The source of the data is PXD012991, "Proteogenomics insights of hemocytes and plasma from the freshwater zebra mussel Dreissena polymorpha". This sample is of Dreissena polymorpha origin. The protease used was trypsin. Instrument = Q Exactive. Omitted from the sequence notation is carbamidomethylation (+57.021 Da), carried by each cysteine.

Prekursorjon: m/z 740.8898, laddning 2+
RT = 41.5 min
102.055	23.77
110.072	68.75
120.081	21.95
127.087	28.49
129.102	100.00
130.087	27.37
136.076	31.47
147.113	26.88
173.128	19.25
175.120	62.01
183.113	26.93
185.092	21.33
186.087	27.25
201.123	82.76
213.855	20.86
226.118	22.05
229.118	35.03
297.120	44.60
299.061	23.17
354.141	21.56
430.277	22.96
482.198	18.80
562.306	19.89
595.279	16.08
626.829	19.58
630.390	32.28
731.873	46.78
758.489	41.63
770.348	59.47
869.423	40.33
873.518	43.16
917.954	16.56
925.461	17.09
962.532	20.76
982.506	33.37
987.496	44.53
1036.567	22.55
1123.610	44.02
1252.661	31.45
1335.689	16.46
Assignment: EVESYDKTLLQR
P(correct): 0.99
Modified residues: none | Formula: C64H105N17O23 | Calculated monoisotopic mass: 1479.7569 Da | Precursor error: +5.5 ppm | Intensity explained: 40% | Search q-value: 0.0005 | From protein: Uncharacterized protein (DPMN_088340, A0A9D4QX75) | Position in protein: 643-654 | Organism: Dreissena polymorpha | Neutral mass: 1479.765 Da | Order taken from the database: E1-V2, T8-Q11
Peaks accounted for: 175.120 (y1), 630.390 (y5), 758.489 (y6), 873.518 (y7), 1036.567 (y8), 1123.610 (y9), 562.306 (y9^2+), 1252.661 (y10), 626.829 (y10^2+), 229.118 (b2), 102.055 (a1), 201.123 (a2), 731.873 (prec-H2O^2+), 136.076 (Y immonium)